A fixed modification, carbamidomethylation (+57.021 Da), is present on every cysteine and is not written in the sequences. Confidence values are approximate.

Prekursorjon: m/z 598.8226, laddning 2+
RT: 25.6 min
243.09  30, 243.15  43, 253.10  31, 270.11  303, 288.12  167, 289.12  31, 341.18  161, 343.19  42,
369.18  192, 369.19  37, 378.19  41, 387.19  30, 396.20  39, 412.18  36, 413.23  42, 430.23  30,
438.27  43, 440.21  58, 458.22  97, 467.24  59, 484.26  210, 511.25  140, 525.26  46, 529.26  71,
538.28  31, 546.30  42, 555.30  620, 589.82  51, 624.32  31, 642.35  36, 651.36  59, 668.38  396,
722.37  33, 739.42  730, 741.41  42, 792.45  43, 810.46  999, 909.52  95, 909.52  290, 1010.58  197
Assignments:
413.23 → y3
484.26 → y4
555.30 → y5
668.38 → y6
739.42 → y7
810.46 → y8
909.52 → y9
1010.58 → y10
288.12 → b3
387.19 → b4
458.22 → b5
529.26 → b6
642.35 → b7
396.20 → y3-NH3
467.24 → y4-NH3
538.28 → y5-NH3
651.36 → y6-NH3
792.45 → y8-H2O
270.11 → b3-H2O
369.18 → b4-H2O
440.21 → b5-H2O
511.25 → b6-H2O
624.32 → b7-H2O
430.23 → a5
589.82 → precursor-H2O++
Putative peptide: DATVAALAAHTR [near certain]
PTMs: none
Monoisotopic mass: 1195.6309 Da
Error: -0.2 ppm
Intensity explained: 87%
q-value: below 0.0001
Protein: CLC voltage-gated chloride channel (CCNA_02638, A0A0H3CCM1)
Taxon: Caulobacter vibrioides
Measured neutral mass: 1195.631 Da
Order taken from the database: D1-A2, H10-R12

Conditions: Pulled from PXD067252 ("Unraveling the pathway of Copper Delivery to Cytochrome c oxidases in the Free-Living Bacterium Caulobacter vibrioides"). The sample was obtained from Caulobacter vibrioides NA1000. Sample conditions: strain: NA1000; material: whole cells. Proteins were subjected to digestion with trypsin. Run on timsTOF Pro.